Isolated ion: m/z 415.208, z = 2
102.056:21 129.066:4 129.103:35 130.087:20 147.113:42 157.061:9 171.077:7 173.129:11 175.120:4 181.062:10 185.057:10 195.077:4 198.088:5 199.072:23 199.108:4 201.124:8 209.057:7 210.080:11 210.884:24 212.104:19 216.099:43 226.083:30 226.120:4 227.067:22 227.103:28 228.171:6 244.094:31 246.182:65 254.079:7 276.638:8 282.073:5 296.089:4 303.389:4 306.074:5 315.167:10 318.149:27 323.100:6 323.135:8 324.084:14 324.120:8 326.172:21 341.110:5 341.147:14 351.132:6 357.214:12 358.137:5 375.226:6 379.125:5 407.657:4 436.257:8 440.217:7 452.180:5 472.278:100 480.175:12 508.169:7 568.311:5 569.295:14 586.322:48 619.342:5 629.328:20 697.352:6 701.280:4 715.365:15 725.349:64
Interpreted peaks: y4 = 472.28, y2 = 246.18, y5 = 586.32, a2 = 216.10, y1 = 147.11, y1-18 = 129.10, b2 = 244.09, b2-18 = 226.08, int(PE) = 227.10, b2-17 = 227.07, immonium E = 102.06, int(PEV) = 326.17, y1-17 = 130.09, int(NP) = 212.10, y6 = 715.37, int(ENP) = 341.15, y5-17 = 569.30, y3-18 = 357.21, int(ENP-18) = 323.14, int(NPEV) = 440.22, y3 = 375.23, y2-18 = 228.17, y6-18 = 697.35, y5-18 = 568.31, b3-17 = 341.11, b3 = 358.14, int(PE-28) = 199.11
Peptide: NENPEVK
Confidence in the match: 99%
Formula: C34H56N10O14 | Calculated mass: 828.3977 Da | Backbone bonds with an ion: 6 of 6 | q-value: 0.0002 | From protein: Larval cuticle protein 4 (Lcp4, P07189) | Observed mass: 828.401 Da

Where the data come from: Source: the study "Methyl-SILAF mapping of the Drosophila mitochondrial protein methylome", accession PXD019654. The biological source of the sample is Drosophila melanogaster. The proteins were cleaved with trypsin. Acquired with HCD fragmentation.